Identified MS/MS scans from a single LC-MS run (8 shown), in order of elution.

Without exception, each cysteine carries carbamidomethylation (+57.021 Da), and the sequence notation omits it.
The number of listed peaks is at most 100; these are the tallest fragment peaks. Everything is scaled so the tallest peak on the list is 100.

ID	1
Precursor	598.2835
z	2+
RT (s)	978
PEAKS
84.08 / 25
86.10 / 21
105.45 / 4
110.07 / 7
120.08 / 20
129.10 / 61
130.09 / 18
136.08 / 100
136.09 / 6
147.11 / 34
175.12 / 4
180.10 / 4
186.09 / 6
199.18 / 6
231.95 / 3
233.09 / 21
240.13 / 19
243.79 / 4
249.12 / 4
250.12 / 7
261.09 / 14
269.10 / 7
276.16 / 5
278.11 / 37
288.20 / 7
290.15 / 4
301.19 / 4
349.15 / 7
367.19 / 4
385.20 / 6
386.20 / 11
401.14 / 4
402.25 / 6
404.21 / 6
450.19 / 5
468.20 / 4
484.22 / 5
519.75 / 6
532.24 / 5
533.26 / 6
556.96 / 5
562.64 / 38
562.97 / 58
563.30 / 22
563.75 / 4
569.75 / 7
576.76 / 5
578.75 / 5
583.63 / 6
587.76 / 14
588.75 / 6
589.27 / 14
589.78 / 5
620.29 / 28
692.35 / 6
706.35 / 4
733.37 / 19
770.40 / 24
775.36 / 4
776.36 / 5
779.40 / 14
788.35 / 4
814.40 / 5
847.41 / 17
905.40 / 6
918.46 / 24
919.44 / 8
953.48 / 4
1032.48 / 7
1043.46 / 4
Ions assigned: 147.11 (y1) | 404.21 (y3) | 533.26 (y4) | 620.29 (y5) | 733.37 (y6) | 367.19 (y6²⁺) | 847.41 (y7) | 918.46 (y8) | 1032.48 (y9) | 278.11 (b2) | 349.15 (b3) | 129.10 (y1-H2O) | 130.09 (y1-NH3) | 386.20 (y3-H2O) | 261.09 (b2-NH3) | 250.12 (a2) | 589.27 (precursor-H2O²⁺) | 589.78 (precursor-NH3²⁺) | 186.09 (internal NA) | 84.08 (immonium K-NH3) | 86.10 (immonium L/I) | 136.08 (immonium Y)
Proposed sequence: YNANLSEEQK [0.99]
Formula: C50H78N14O20
Calculated monoisotopic mass: 1194.5517 Da
Protein: HMG box domain-containing protein (PSYICH_LOCUS6689, A0A9P0GE99)
Position in protein: 122-131
Taxon: Psylliodes chrysocephalus
Neutral mass: 1194.552 Da

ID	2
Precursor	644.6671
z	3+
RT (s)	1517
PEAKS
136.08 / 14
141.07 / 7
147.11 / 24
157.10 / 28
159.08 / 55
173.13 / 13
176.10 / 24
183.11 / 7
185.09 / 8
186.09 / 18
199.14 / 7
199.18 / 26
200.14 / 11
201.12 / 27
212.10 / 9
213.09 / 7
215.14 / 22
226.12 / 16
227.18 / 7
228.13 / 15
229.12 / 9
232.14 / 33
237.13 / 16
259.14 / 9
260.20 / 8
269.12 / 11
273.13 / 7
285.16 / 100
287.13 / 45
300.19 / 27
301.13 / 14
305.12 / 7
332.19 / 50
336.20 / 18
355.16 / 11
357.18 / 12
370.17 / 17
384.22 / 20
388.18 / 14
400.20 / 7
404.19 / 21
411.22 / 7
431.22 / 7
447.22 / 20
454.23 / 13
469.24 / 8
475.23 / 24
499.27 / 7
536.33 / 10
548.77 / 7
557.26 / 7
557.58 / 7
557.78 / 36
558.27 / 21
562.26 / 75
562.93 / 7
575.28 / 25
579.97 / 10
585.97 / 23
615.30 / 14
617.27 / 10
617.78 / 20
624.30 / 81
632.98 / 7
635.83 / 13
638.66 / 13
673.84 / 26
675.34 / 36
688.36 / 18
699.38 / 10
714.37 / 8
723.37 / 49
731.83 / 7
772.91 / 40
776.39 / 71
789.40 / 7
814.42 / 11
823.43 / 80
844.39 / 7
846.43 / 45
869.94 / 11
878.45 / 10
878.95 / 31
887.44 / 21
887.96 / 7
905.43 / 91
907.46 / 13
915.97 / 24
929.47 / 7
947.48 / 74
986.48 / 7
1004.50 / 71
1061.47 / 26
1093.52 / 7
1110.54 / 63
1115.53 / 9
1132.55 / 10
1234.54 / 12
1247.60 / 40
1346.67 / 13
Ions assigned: 147.11 (y1) | 332.19 (y3) | 447.22 (y4) | 575.28 (y5) | 688.36 (y6) | 846.43 (y8) | 947.48 (y9) | 1110.54 (y10) | 1247.60 (y11) | 624.30 (y11²⁺) | 1346.67 (y12) | 673.84 (y12²⁺) | 723.37 (y13²⁺) | 772.91 (y14²⁺) | 823.43 (y15²⁺) | 915.97 (y17²⁺) | 159.08 (b2) | 287.13 (b3) | 388.18 (b4) | 557.26 (y5-H2O) | 929.47 (y9-H2O) | 1093.52 (y10-NH3) | 615.30 (y11-H2O²⁺) | 714.37 (y13-H2O²⁺) | 814.42 (y15-H2O²⁺) | 878.45 (y16-H2O²⁺) | 878.95 (y16-NH3²⁺) | 907.46 (y17-NH3²⁺) | 141.07 (b2-H2O) | 269.12 (b3-H2O) | 370.17 (b4-H2O) | 469.24 (b5-H2O) | 259.14 (a3) | 638.66 (precursor-H2O³⁺) | 173.13 (internal TV-CO) | 183.11 (internal TV-H2O) | 186.09 (internal GQ) | 199.14 (internal VV) | 201.12 (internal TV) | 215.14 (internal TL) | 237.13 (internal VH) | 273.13 (internal HY-CO) | 300.19 (internal TVV) | 301.13 (internal HY) | 336.20 (internal VVH) | 357.18 (internal LQD) | 400.20 (internal VHY) | 499.27 (internal VVHY) | 136.08 (immonium Y)
Proposed sequence: TGQTVVVHYTGTLQDGQK [0.99]
Formula: C83H134N24O29
Calculated monoisotopic mass: 1930.9749 Da
Protein: peptidylprolyl isomerase (PSYICH_LOCUS14535, A0A9P0DBT2)
Position in protein: 19-36
Taxon: Psylliodes chrysocephalus
Neutral mass: 1930.979 Da
Another precursor seems to contribute: GVQVETLSAGDGR (2+, m/z 644.83): 157.10 (b2) | 232.14 (y2) | 285.16 (b3) | 384.22 (b4) | 404.19 (y4) | 475.23 (y5) | 562.26 (y6) | 675.34 (y7) | 776.39 (y8) | 905.43 (y9) | 1004.50 (y10) | 1132.55 (y11)

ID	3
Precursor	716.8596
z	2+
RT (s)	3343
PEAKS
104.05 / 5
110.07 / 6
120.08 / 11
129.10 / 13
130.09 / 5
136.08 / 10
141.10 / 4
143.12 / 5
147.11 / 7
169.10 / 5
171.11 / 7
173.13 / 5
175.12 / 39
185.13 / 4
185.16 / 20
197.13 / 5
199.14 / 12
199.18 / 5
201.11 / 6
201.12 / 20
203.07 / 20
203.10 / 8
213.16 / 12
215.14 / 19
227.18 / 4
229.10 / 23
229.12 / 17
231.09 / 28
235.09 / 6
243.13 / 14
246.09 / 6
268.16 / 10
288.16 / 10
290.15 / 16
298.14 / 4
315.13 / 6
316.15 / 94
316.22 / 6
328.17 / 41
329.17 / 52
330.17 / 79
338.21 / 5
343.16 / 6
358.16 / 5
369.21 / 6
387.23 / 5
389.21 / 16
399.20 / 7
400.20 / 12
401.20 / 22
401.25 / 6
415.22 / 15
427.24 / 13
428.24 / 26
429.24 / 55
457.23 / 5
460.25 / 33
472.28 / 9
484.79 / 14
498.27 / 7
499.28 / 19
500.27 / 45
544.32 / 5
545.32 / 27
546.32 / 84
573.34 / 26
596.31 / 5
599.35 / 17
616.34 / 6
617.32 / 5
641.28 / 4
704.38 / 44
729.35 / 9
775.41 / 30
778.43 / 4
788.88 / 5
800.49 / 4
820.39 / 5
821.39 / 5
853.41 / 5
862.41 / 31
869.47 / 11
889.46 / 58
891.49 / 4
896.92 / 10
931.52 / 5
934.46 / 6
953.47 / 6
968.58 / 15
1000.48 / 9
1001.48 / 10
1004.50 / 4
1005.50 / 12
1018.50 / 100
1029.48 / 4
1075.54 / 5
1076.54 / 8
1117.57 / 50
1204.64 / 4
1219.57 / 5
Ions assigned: 175.12 (y1) | 290.15 (y2) | 389.21 (y3) | 460.25 (y4) | 573.34 (y5) | 704.38 (y6) | 775.41 (y7) | 889.46 (y8) | 1018.50 (y9) | 1117.57 (y10) | 203.07 (b2) | 316.15 (b3) | 415.22 (b4) | 729.35 (b7) | 1000.48 (y9-H2O) | 1001.48 (y9-NH3) | 298.14 (b3-H2O) | 641.28 (b6-NH3) | 288.16 (a3) | 387.23 (a4) | 315.13 (internal ENA) | 343.16 (internal VEN) | 104.05 (immonium M)
Proposed sequence: SDIVENAMLAVDR [0.99]
Formula: C59H101N17O22S
Calculated monoisotopic mass: 1431.7028 Da
Protein: Protein-L-isoaspartate(D-aspartate) O-methyltransferase (PSYICH_LOCUS1285, A0A9P0CHX1)
Position in protein: 40-52
Taxon: Psylliodes chrysocephalus
Neutral mass: 1431.705 Da

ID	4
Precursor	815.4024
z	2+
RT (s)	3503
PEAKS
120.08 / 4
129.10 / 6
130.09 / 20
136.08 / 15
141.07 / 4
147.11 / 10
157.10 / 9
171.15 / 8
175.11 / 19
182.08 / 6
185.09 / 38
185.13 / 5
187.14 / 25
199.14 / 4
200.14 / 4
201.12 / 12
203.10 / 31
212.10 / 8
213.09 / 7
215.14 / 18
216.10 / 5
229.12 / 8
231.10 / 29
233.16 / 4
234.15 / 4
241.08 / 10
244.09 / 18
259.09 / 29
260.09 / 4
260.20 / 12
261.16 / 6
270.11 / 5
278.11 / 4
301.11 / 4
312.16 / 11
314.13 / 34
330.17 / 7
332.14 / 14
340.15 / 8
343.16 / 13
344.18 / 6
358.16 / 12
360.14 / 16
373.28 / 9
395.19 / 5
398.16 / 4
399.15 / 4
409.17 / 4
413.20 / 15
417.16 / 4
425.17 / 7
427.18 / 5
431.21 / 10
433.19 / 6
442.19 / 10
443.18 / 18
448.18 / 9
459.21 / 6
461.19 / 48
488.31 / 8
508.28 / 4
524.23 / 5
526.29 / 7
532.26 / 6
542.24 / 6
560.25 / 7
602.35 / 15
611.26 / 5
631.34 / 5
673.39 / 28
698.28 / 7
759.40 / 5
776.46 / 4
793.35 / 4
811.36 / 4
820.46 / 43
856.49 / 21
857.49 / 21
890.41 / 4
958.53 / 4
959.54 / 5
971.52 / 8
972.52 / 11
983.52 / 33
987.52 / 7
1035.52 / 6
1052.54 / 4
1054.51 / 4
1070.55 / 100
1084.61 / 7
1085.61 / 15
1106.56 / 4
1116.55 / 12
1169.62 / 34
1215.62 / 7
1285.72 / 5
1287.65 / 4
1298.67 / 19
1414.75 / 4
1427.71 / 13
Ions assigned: 147.11 (y1) | 260.20 (y2) | 373.28 (y3) | 488.31 (y4) | 602.35 (y5) | 673.39 (y6) | 820.46 (y7) | 983.52 (y8) | 1070.55 (y9) | 1169.62 (y10) | 1298.67 (y11) | 1427.71 (y12) | 203.10 (b2) | 332.14 (b3) | 461.19 (b4) | 560.25 (b5) | 129.10 (y1-H2O) | 130.09 (y1-NH3) | 1052.54 (y9-H2O) | 185.09 (b2-H2O) | 314.13 (b3-H2O) | 443.18 (b4-H2O) | 542.24 (b5-H2O) | 175.11 (a2) | 433.19 (a4) | 532.26 (a5) | 201.12 (internal EV-CO) | 213.09 (internal TE-H2O) | 229.12 (internal EV) | 231.10 (internal TE) | 241.08 (internal EE-H2O) | 259.09 (internal EE) | 301.11 (internal AND) | 340.15 (internal EEV-H2O) | 343.16 (internal NDI) | 358.16 (internal EEV) | 360.14 (internal TEE) | 448.18 (internal FAND) | 459.21 (internal TEEV) | 120.08 (immonium F) | 136.08 (immonium Y)
Proposed sequence: TTEEVSYFANDILK [0.99]
Formula: C73H112N16O26
Calculated monoisotopic mass: 1628.7934 Da
Protein: Carboxylic ester hydrolase (PSYICH_LOCUS8688, A0A9P0CQY3)
Position in protein: 346-359
Taxon: Psylliodes chrysocephalus
Neutral mass: 1628.790 Da
Another precursor seems to contribute: TIESILDPVAQQVSK (2+, m/z 814.45): 215.14 (b2) | 234.15 (y2) | 344.18 (b3) | 431.21 (b4) | 856.49 (y8) | 971.52 (y9)

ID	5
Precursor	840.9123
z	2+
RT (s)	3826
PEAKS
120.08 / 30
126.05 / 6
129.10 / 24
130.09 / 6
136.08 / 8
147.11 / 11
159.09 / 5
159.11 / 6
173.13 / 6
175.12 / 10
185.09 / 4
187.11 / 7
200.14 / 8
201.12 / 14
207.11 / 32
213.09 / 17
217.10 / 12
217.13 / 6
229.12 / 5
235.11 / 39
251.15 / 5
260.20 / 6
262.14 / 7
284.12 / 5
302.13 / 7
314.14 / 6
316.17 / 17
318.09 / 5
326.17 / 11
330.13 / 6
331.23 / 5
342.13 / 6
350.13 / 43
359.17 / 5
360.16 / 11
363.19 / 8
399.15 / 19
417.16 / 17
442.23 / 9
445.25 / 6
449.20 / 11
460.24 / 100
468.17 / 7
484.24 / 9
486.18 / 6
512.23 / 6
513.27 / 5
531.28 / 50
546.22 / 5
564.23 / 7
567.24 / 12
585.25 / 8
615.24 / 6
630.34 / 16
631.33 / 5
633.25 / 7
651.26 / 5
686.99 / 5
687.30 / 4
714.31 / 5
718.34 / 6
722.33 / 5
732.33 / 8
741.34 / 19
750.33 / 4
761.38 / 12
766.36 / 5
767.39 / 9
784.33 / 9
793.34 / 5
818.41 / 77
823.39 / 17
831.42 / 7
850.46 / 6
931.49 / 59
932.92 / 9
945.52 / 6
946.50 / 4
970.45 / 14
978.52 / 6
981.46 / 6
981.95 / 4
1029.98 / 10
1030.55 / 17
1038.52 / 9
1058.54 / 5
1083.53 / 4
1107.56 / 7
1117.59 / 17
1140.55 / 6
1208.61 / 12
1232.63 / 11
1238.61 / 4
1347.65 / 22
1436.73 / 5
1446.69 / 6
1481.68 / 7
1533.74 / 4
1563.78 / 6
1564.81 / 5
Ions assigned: 147.11 (y1) | 363.19 (y3) | 460.24 (y4) | 531.28 (y5) | 630.34 (y6) | 761.38 (y7) | 818.41 (y8) | 931.49 (y9) | 1030.55 (y10) | 1117.59 (y11) | 1232.63 (y12) | 1347.65 (y13) | 1533.74 (y15) | 235.11 (b2) | 449.20 (b4) | 564.23 (b5) | 651.26 (b6) | 750.33 (b7) | 129.10 (y1-H2O) | 130.09 (y1-NH3) | 442.23 (y4-H2O) | 513.27 (y5-H2O) | 217.10 (b2-H2O) | 316.17 (b3-H2O) | 546.22 (b5-H2O) | 633.25 (b6-H2O) | 732.33 (b7-H2O) | 207.11 (a2) | 722.33 (a7) | 159.11 (internal SV-CO) | 185.09 (internal PS) | 187.11 (internal SV) | 284.12 (internal SVD-H2O) | 302.13 (internal SVD) | 314.14 (internal PSE) | 318.09 (internal DDS) | 330.13 (internal VDD) | 417.16 (internal SVDD) | 120.08 (immonium F)
Proposed sequence: FSVDDSVIGMVAPSEK [0.99]
Formula: C73H117N17O26S
Calculated monoisotopic mass: 1679.8076 Da
Protein: GH16 domain-containing protein (PSYICH_LOCUS6315, A0A9P0CW18)
Position in protein: 263-278
Taxon: Psylliodes chrysocephalus
Neutral mass: 1679.810 Da

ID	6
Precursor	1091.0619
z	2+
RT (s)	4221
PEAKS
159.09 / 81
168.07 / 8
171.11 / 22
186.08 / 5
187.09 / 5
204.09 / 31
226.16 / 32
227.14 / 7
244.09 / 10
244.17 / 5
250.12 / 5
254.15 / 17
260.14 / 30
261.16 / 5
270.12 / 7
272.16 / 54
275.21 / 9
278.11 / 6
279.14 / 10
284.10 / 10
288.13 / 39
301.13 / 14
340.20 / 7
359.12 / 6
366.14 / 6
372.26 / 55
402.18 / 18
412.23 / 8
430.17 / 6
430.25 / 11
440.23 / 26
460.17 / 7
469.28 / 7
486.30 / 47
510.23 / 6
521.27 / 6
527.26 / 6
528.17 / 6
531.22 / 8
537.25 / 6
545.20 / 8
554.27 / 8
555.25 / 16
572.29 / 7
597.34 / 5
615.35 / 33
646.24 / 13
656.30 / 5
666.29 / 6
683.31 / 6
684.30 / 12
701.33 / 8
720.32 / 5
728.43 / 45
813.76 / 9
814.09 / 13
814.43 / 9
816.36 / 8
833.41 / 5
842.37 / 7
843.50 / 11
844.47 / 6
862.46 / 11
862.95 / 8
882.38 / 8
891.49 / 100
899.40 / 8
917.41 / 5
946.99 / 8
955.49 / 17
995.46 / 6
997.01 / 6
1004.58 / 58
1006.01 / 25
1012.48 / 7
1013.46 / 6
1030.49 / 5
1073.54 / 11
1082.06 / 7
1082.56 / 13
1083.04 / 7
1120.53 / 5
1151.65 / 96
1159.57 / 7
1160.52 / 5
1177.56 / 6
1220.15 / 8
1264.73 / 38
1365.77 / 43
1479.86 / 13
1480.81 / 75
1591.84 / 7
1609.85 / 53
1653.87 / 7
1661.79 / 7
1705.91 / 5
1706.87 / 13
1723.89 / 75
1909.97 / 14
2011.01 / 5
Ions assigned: 275.21 (y2) | 372.26 (y3) | 486.30 (y4) | 615.35 (y5) | 728.43 (y6) | 891.49 (y7) | 1004.58 (y8) | 1151.65 (y9) | 1264.73 (y10) | 1365.77 (y11) | 1480.81 (y12) | 1609.85 (y13) | 1723.89 (y14) | 862.46 (y14²⁺) | 1909.97 (y15) | 955.49 (y15²⁺) | 2011.01 (y16) | 1006.01 (y16²⁺) | 171.11 (b2) | 272.16 (b3) | 572.29 (b5) | 701.33 (b6) | 816.36 (b7) | 917.41 (b8) | 1030.49 (b9) | 1177.56 (b10) | 469.28 (y4-NH3) | 597.34 (y5-H2O) | 1591.84 (y13-H2O) | 1706.87 (y14-NH3) | 946.99 (y15-NH3²⁺) | 997.01 (y16-H2O²⁺) | 254.15 (b3-H2O) | 440.23 (b4-H2O) | 554.27 (b5-H2O) | 555.25 (b5-NH3) | 683.31 (b6-H2O) | 684.30 (b6-NH3) | 1012.48 (b9-H2O) | 1013.46 (b9-NH3) | 1160.52 (b10-NH3) | 244.17 (a3) | 1082.06 (precursor-H2O²⁺) | 1082.56 (precursor-NH3²⁺) | 226.16 (internal PK) | 260.14 (internal TW-CO) | 261.16 (internal LF) | 270.12 (internal TW-H2O) | 288.13 (internal TW) | 301.13 (internal WN) | 340.20 (internal NPK) | 359.12 (internal NED) | 402.18 (internal TWN) | 430.17 (internal WNE) | 460.17 (internal NEDT) | 531.22 (internal TWNE) | 545.20 (internal WNED) | 159.09 (immonium W)
Proposed sequence: GITWNEDTLFIYLENPKK [0.99]
Formula: C102H153N23O30
Calculated monoisotopic mass: 2180.1154 Da
Protein: Cytochrome c domain-containing protein (PSYICH_LOCUS1919, A0A9P0CIY4)
Position in protein: 61-78
Taxon: Psylliodes chrysocephalus
Neutral mass: 2180.109 Da

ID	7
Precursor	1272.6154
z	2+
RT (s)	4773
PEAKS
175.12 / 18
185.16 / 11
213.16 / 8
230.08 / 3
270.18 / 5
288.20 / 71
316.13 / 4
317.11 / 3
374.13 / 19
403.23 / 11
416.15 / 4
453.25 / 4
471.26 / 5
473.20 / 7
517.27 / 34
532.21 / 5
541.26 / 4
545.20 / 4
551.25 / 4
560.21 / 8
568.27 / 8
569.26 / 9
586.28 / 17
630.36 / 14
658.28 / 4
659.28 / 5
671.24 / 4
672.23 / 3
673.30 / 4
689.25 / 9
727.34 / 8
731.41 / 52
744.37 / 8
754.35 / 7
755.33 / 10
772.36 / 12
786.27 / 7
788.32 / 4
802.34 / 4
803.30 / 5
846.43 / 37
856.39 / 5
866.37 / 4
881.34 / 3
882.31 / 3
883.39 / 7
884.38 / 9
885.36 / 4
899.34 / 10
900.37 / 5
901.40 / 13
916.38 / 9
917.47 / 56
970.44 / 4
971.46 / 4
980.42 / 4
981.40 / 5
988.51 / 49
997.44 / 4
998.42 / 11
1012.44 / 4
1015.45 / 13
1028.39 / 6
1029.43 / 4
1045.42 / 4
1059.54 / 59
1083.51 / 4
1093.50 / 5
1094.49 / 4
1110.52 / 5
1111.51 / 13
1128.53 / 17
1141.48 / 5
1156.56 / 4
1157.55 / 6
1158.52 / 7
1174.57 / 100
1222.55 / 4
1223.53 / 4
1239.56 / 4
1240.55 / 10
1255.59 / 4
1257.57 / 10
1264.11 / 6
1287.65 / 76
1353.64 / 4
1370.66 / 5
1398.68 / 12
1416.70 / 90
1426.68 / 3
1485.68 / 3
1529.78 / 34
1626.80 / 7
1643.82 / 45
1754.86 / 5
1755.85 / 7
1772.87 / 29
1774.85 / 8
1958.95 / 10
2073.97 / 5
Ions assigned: 175.12 (y1) | 288.20 (y2) | 403.23 (y3) | 517.27 (y4) | 630.36 (y5) | 731.41 (y6) | 846.43 (y7) | 917.47 (y8) | 988.51 (y9) | 1059.54 (y10) | 1174.57 (y11) | 1287.65 (y12) | 1416.70 (y13) | 1529.78 (y14) | 1643.82 (y15) | 1772.87 (y16) | 1958.95 (y17) | 2073.97 (y18) | 213.16 (b2) | 270.18 (b3) | 471.26 (b5) | 586.28 (b6) | 772.36 (b7) | 901.40 (b8) | 1015.45 (b9) | 1128.53 (b10) | 1257.57 (b11) | 1370.66 (b12) | 1485.68 (b13) | 1156.56 (y11-H2O) | 1157.55 (y11-NH3) | 1398.68 (y13-H2O) | 1626.80 (y15-NH3) | 1754.86 (y16-H2O) | 1755.85 (y16-NH3) | 971.46 (y17-NH3²⁺) | 453.25 (b5-H2O) | 568.27 (b6-H2O) | 569.26 (b6-NH3) | 754.35 (b7-H2O) | 755.33 (b7-NH3) | 883.39 (b8-H2O) | 884.38 (b8-NH3) | 997.44 (b9-H2O) | 998.42 (b9-NH3) | 1110.52 (b10-H2O) | 1111.51 (b10-NH3) | 1239.56 (b11-H2O) | 1240.55 (b11-NH3) | 1353.64 (b12-NH3) | 185.16 (a2) | 744.37 (a7) | 1264.11 (precursor-NH3²⁺) | 230.08 (internal ND) | 316.13 (internal WE) | 317.11 (internal SND) | 374.13 (internal GSND) | 416.15 (internal NDW) | 545.20 (internal NDWE)
Proposed sequence: LVGSNDWENLEIDAAADTINDLR [0.99]
Formula: C108H170N30O41
Calculated monoisotopic mass: 2543.2140 Da
Protein: glutathione transferase (PSYICH_LOCUS1989, A0A9P0G3H6)
Position in protein: 81-103
Taxon: Psylliodes chrysocephalus
Neutral mass: 2543.216 Da

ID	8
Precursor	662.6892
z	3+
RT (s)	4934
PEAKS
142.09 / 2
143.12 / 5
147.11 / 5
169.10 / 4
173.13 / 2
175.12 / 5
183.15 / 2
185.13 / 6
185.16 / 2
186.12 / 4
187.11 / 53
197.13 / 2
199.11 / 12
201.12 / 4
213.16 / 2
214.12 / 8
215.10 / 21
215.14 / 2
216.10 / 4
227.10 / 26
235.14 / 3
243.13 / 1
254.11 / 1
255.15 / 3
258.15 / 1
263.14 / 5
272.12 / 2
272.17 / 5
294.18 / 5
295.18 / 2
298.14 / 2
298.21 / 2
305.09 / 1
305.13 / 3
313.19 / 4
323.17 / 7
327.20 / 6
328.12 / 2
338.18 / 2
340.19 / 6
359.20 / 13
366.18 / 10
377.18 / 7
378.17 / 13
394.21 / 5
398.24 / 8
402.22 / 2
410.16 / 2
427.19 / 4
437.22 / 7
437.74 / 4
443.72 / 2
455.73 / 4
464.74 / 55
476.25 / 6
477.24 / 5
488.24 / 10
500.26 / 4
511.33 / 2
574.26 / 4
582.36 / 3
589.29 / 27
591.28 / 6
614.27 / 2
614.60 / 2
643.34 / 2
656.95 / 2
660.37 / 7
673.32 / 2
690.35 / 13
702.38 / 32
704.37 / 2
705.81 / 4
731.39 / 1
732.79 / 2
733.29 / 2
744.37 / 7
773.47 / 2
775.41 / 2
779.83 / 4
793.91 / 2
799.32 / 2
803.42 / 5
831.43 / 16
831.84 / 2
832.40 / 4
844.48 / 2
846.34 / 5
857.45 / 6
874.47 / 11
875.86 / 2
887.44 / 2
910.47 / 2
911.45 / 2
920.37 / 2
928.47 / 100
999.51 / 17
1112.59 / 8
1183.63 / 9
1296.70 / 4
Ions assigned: 175.12 (y1) | 272.17 (y2) | 359.20 (y3) | 488.24 (y4) | 589.29 (y5) | 702.38 (y6) | 831.43 (y7) | 928.47 (y8) | 464.74 (y8²⁺) | 999.51 (y9) | 500.26 (y9²⁺) | 1112.59 (y10) | 1183.63 (y11) | 215.10 (b2) | 378.17 (b3) | 477.24 (b4) | 591.28 (b5) | 690.35 (b6) | 803.42 (b7) | 874.47 (b8) | 255.15 (y2-NH3) | 910.47 (y8-H2O) | 911.45 (y8-NH3) | 455.73 (y8-H2O²⁺) | 574.26 (b5-NH3) | 673.32 (b6-NH3) | 187.11 (a2) | 169.10 (internal AP) | 185.13 (internal LA) | 185.16 (internal VL-CO) | 186.12 (internal VN-CO) | 197.13 (internal IT-H2O) | 199.11 (internal PE-CO) | 213.16 (internal VL) | 214.12 (internal VN) | 215.14 (internal IT) | 227.10 (internal PE) | 235.14 (internal VY-CO) | 243.13 (internal EI) | 263.14 (internal VY) | 298.14 (internal APE) | 298.21 (internal LAL) | 313.19 (internal VNV) | 327.20 (internal NVL) | 340.19 (internal PEI) | 377.18 (internal YVN) | 398.24 (internal NVLA) | 476.25 (internal VYVN)
Proposed sequence: DVYVNVLALAPEITESPR [0.99]
Formula: C89H144N22O29
Calculated monoisotopic mass: 1985.0470 Da
Protein: Neuroglian (PSYICH_LOCUS4251, A0A9P0G7T6)
Position in protein: 418-435
Taxon: Psylliodes chrysocephalus
Neutral mass: 1985.046 Da

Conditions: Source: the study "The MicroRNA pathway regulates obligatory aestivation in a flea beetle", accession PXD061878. Organism(s): Psylliodes chrysocephalus. Sample conditions: material: whole body, adult females (pool of 4). Proteins were proteolysed with trypsin. Instrument: Q Exactive; fragmentation: HCD.